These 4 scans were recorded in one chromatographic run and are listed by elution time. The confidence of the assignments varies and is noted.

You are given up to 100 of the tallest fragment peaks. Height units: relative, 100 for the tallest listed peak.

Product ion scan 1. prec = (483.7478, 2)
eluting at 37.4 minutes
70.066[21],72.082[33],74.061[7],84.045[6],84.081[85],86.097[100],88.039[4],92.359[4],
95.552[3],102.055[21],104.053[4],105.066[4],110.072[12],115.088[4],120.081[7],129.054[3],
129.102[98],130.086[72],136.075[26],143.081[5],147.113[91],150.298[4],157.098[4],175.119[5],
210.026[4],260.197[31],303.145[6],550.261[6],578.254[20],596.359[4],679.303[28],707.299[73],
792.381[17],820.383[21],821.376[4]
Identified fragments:
84.05,imm. E-H2O
84.08,imm. K-NH3
86.10,imm. L/I
102.06,imm. E
129.10,y1-H2O
130.09,y1-NH3
136.08,imm. Y
147.11,y1
260.20,y2
303.15,b2-NH3
550.26,a4
578.25,b4
679.30,a5
707.30,b5
820.38,b6
Proposed peptide: YREEELK
How sure: low, 55%

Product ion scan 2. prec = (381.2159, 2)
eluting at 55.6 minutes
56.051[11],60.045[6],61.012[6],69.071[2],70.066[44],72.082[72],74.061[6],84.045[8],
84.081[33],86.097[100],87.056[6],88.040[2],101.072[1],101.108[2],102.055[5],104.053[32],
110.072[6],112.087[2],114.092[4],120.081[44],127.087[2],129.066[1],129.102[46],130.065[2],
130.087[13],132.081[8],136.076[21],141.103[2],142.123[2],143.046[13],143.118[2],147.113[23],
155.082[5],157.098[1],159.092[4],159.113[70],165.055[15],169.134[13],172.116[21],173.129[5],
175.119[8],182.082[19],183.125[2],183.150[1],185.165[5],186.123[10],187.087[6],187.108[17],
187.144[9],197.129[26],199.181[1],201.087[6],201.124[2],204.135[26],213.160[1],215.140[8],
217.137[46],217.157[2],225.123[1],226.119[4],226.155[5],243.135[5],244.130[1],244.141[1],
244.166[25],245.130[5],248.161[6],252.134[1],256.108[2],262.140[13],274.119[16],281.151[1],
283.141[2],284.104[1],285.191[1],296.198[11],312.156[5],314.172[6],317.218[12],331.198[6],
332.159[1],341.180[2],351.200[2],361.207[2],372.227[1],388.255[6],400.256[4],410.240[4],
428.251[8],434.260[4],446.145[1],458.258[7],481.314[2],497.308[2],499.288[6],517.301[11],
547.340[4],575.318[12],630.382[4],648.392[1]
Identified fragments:
84.05,imm. E-H2O
84.08,imm. K-NH3
86.10,imm. L/I
101.11,imm. K
102.06,imm. E
104.05,imm. M
129.10,y1-H2O
130.09,y1-NH3
147.11,y1
186.12,y2-H2O
187.11,y2-NH3
204.14,y2
217.14,a2
245.13,b2
314.17,int IEA
317.22,y3
388.26,y4
499.29,y5-H2O
517.30,y5
630.38,y6
Proposed peptide: MIEALGK
How sure: fairly high, 95%
Modified residues: none
Chemical formula: C33H60N8O10S
Precursor error: +2.5 ppm
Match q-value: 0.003

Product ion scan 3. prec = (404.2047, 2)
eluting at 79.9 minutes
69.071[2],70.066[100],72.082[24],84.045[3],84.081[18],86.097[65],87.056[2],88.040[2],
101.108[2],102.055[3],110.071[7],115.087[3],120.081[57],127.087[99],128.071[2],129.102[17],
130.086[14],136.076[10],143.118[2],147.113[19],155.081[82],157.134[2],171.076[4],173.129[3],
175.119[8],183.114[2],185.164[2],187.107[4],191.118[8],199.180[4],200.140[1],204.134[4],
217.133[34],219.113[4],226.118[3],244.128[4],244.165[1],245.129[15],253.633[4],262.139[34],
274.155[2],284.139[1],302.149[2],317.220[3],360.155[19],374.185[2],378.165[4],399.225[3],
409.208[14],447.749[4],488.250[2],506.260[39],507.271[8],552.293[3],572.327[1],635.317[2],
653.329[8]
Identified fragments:
70.07,imm. P
84.08,imm. K-NH3
88.04,imm. D
101.11,imm. K
120.08,imm. F
127.09,a2
129.10,y1-H2O
130.09,y1-NH3
147.11,y1
155.08,b2
217.13,int PF-CO
244.13,y2-H2O
245.13,int PF
253.63,y4²⁺
262.14,y2
274.16,a3
284.14,b3-H2O
302.15,b3
360.16,int PFD
409.21,y3
488.25,y4-H2O
506.26,y4
635.32,y5-H2O
653.33,y5
Proposed peptide: GPFPFDK
How sure: fairly high, 90%
Modified residues: none
Chemical formula: C40H54N8O10
Precursor error: -1.8 ppm
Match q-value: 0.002
Protein: Enoyl reductase (ER) domain-containing protein (LOC100810816, I1KXG0)

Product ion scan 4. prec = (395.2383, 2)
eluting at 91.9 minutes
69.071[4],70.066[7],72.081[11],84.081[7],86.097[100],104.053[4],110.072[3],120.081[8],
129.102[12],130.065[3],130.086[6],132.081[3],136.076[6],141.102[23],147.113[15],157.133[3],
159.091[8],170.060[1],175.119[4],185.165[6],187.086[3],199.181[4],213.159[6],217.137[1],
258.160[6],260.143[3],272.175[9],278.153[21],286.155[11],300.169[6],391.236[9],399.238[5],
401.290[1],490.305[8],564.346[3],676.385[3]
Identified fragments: nothing assigned
Proposed peptide: no peptide assigned

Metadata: Source species: Glycine max. Sample details: material: leaf; setting: growth chamber, vermiculite; time: 28 days after planting. Peptides were generated by digestion with trypsin. Acquisition instrument: Q Exactive HF.